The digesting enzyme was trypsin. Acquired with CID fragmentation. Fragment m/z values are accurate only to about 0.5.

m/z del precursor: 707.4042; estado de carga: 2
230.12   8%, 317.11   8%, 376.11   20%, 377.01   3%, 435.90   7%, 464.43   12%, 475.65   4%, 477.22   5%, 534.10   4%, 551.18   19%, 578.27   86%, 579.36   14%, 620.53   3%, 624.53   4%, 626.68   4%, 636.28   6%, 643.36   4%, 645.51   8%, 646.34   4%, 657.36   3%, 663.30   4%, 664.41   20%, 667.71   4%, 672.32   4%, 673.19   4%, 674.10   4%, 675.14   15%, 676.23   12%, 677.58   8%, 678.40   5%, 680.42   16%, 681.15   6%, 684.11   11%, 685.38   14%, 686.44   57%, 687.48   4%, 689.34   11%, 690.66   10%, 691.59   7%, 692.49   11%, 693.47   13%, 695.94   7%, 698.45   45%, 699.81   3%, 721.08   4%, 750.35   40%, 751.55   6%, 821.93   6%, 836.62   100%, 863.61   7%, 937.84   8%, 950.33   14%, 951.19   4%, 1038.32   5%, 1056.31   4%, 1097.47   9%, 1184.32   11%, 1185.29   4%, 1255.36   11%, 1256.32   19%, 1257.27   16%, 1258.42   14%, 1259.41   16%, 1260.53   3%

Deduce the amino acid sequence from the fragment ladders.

For precursor m/z 707.4042 and charge 2+: neutral mass 1412.794 Da.

y series, C-terminal residue first, counted from water plus a proton (19.018):
y1 376.11: +357.09 = K(+229.16)
y2 477.22: +101.11 = T
y3 578.27: +101.05 = T
y4 693.47: +115.20 = D
y5 750.35: +56.88 = G
y6 863.61: +113.26 = L/I
y7 950.33: +86.72 = S
y8 1097.47: +147.14 = F
The gap from the last y ion to the whole peptide (MH+) is 316.33, which corresponds to S with the terminal +229.16

b series read N-terminus first; origin at a proton (1.007):
b1 317.11: +316.10 = S with the terminal +229.16
b2 464.43: +147.32 = F
b3 551.18: +86.75 = S
b4 664.41: +113.23 = L/I
b6 836.62: +172.21 = a gap that fits A + T, or D + G (order open)
b8 1038.32: +201.70 = a gap that fits A + M, or D + S, or T + T (order open)
(MH+ - H2O) less the final b ion: 357.47 = K(+229.16)

For the matched peptide, [TMT6plex]-SFSIGDTTK[TMT6plex], the calculated mass is 1412.792 Da. These steps cannot tell L from I.

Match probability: 99%
Interpreted peaks:
376.11	y1+
477.22	y2+
578.27	y3+
693.47	y4+
750.35	y5+
863.61	y6+
950.33	y7+
475.65	y7++
1097.47	y8+
317.11	b1+
464.43	b2+
551.18	b3+
664.41	b4+
836.62	b6+
1038.32	b8+
636.28	a4+
698.45	precursor-H2O++
377.01	y1+ isotope
579.36	y3+ isotope
951.19	y7+ isotope